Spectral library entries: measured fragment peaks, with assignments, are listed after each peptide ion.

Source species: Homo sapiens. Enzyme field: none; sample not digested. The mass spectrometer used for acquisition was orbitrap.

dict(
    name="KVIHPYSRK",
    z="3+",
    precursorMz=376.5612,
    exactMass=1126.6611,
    peak_mz=[129.1026, 130.0866, 136.0761, 147.0657, 147.1131, 166.0617, 175.1195, 183.1498, 185.1653, 211.1448, 221.1404, 223.1562, 233.1289, 251.1510, 262.1530, 324.2293, 350.2198, 373.2196, 378.2145, 390.2469, 425.2151, 433.2936, 450.3198, 461.2863, 467.2393, 478.3153, 504.2571, 522.2688, 536.2825, 553.3107, 632.3532, 633.3370, 650.3636, 659.3269, 751.3842, 769.4111, 787.4230, 927.5872, 982.5482, 999.5723],
    intensity=[3550, 441, 705, 338, 456, 760, 326, 702, 442, 767, 474, 484, 745, 1040, 466, 344, 935, 332, 580, 1278, 1279, 1552, 369, 542, 306, 329, 326, 3711, 505, 3882, 406, 730, 10000, 817, 435, 663, 2207, 313, 430, 429],
    annotation=["y1-H2O", "y1-NH3", "Y immonium", "", "y1", "", "", "", "", "b2-NH3", "", "int. IH-CO", "", "int. IH", "", "b3-NH3", "int. VIH", "y3-NH3", "", "y3", "", "", "a4", "b4-NH3", "", "b4", "int. PYSR", "", "y4-NH3", "y4", "y5-H2O", "y5-NH3", "y5", "", "", "y6-H2O", "y6", "", "y8-NH3", "y8"]
)
ID confidence: 99%